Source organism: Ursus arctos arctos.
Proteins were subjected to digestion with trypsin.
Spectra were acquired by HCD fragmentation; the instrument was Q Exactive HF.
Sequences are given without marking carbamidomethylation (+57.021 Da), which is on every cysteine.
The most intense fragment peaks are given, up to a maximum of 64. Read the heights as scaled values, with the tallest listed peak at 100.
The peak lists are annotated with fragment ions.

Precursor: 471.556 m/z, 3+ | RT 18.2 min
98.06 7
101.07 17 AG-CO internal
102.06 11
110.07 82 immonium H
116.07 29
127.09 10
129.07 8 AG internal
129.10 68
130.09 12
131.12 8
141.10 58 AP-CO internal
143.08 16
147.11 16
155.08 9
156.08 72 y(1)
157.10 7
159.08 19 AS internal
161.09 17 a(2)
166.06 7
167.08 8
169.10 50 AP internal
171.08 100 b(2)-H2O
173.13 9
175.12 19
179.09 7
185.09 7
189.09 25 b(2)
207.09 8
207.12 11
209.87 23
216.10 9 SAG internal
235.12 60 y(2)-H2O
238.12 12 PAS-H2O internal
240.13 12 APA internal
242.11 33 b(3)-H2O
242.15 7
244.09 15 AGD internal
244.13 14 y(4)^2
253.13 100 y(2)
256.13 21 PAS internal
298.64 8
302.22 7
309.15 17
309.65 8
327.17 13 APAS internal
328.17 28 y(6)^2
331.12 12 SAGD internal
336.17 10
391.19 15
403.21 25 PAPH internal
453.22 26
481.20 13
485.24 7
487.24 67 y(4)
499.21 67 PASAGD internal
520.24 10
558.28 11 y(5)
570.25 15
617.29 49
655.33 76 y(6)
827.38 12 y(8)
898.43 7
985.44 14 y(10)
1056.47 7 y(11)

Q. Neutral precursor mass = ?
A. A neutral mass of 1411.646 Da follows from (m/z − 1.00728) × 3.

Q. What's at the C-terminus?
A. Histidine, symbol H.

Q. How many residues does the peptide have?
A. 15 residues long.

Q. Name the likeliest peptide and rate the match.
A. STAPASAGDPAPHPH 0.99

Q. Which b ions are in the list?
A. b2.

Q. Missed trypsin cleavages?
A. It has none.

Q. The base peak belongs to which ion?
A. Peak m/z 253.13 -> y(2): the last 2 residues (PH), charge 1+.